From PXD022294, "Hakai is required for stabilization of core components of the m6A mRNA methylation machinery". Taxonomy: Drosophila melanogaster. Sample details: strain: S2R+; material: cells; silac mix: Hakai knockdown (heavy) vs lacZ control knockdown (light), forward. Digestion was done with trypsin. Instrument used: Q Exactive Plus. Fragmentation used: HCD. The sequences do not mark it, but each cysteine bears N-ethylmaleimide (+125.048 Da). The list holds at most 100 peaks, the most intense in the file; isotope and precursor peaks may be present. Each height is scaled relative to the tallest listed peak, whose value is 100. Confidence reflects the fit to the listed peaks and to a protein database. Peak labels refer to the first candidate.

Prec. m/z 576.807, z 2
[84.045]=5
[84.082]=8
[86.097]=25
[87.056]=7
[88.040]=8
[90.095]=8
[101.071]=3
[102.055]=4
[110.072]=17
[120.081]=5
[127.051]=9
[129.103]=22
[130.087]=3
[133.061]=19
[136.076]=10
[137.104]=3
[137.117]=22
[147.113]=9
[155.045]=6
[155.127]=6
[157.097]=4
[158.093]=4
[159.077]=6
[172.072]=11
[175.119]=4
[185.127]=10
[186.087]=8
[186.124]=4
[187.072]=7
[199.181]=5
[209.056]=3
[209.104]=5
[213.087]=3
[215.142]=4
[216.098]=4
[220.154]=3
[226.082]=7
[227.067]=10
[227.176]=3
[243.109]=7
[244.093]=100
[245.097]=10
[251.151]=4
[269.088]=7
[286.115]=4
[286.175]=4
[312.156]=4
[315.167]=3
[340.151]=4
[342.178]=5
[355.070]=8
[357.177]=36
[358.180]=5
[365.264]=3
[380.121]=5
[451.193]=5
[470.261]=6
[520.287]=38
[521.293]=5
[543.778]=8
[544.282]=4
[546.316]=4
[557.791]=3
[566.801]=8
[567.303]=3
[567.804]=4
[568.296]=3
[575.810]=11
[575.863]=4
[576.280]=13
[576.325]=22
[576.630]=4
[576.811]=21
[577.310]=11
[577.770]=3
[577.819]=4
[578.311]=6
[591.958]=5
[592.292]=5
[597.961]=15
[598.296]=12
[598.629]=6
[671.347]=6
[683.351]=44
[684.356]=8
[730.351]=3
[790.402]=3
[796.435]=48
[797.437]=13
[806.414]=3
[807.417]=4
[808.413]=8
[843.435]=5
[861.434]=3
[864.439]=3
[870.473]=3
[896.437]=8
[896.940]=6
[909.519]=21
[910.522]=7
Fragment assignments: 185.127 y1 +R(+10), 286.175 y2 +T, 520.287 y4 +PH, 683.351 y5 +Y, 342.178 y5++, 796.435 y6 +I, 909.519 y7 +I, 244.093 b2 +DQ, 357.177 b3 +I, 470.261 b4 +I, 226.082 b2-H2O, 227.067 b2-NH3, 340.151 b3-NH3, 88.040 a1, 216.098 a2, 568.296 precursor-NH3++, 199.181 internal II-CO, 227.176 internal II, 84.045 imm(Q-NH3), 86.097 imm(L/I), 101.071 imm(Q), 110.072 imm(H), 136.076 imm(Y), 245.097 b2 M+1, 358.180 b3 M+1, 521.293 y4 M+1, 684.356 y5 M+1, 797.437 y6 M+1, 910.522 y7 M+1
Leading candidate: DQIIYPHTR(+10) - confident
Mods: a heavy SILAC label on R9; Cleavages seen: 6 of 8; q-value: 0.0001; Protein: ATP-binding cassette sub-family D member 3 (Abcd3, Q9VWC8); Protein positions: 527-535; Precursor neutral mass: 1151.599 Da; Order not fixed by the main ion series: D1-Q2, P6-H7